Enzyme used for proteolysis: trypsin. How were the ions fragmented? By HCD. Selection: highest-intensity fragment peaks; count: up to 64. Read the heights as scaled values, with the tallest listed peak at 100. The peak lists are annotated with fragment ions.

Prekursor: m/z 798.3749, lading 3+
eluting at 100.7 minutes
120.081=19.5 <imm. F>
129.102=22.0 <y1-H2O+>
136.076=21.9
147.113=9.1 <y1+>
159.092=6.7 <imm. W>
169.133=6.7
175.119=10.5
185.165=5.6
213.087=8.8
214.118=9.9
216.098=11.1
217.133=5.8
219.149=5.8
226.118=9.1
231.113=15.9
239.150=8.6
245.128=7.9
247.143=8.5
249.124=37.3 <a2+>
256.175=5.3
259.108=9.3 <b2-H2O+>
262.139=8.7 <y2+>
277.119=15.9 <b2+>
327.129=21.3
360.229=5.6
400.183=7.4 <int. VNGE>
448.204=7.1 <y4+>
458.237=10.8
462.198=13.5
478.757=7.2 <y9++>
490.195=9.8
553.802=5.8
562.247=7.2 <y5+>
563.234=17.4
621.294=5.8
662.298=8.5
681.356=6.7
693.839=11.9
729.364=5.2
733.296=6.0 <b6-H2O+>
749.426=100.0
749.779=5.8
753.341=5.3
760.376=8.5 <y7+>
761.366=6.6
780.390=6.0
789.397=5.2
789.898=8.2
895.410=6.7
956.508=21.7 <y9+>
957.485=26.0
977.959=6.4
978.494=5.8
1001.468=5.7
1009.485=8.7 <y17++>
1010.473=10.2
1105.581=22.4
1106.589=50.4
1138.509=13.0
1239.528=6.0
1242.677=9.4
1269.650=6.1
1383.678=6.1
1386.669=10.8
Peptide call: EFVNNM[Oxidation]WAWDKPVVVNGEDK
Assignment confidence: 0.90
Chemical formula: C108H157N27O33S | Error: -5.4 ppm | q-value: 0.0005 | Neutral mass: 2392.103 Da | Order not fixed by the main ion series: E1-F2, N4-K11, P12-V13, G17-E18